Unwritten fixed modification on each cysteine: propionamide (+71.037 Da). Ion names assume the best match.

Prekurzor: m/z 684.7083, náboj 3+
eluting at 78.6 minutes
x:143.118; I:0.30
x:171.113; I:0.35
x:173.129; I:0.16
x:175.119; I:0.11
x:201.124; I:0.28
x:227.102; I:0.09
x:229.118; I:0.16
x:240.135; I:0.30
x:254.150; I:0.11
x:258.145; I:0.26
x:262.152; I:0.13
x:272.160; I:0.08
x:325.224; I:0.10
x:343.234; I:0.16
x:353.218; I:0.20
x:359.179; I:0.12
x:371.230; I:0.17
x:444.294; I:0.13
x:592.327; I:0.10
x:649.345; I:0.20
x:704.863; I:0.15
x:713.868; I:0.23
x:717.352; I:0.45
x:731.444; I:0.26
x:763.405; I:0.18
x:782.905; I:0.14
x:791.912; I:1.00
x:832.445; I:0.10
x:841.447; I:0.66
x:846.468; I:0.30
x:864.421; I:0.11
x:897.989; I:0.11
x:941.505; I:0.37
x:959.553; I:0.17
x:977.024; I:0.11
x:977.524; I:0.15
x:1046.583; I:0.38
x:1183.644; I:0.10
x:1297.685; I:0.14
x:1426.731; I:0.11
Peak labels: y1 175.119 | y4 444.294 | y7 731.444 | y8 846.468 | y9 959.553 | y10 1046.583 | y11 1183.644 | y11 2+ 592.327 | y13 1297.685 | y13 2+ 649.345 | y14 1426.731 | y14 2+ 713.868 | y15 2+ 763.405 | y16 2+ 791.912 | y17 2+ 841.447 | y18 2+ 897.989 | y19 2+ 941.505 | y20 2+ 977.024 | b2 171.113 | b3 258.145 | b4 371.230 | b15 2+ 704.863 | y16-H2O 2+ 782.905 | y17-H2O 2+ 832.445 | b3-H2O 240.135 | b4-H2O 353.218 | a2 143.118 | a4 343.234 | int(SL-CO) 173.129 | int(SL) 201.124 | int(VE) 229.118 | int(ASL-H2O) 254.150 | int(ASL) 272.160 | y20 2+ isotope 977.524
Candidates: {"VASLVGVEGGHSIDSSLGVLR": "99%"}
Calculated monoisotopic mass: 2051.1011 Da; Mass error: +1.0 ppm; Explained intensity: 89%; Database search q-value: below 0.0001; Precursor neutral mass: 2051.103 Da

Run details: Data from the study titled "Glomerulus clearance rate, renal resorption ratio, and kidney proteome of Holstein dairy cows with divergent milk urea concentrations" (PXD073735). The biological source of the sample is Bos taurus. The sample: strain: German Holstein; material: kidney cortex and medulla; medium: total mixed ration, 15% crude protein. The protease used was trypsin. Data acquired on Q Exactive HF.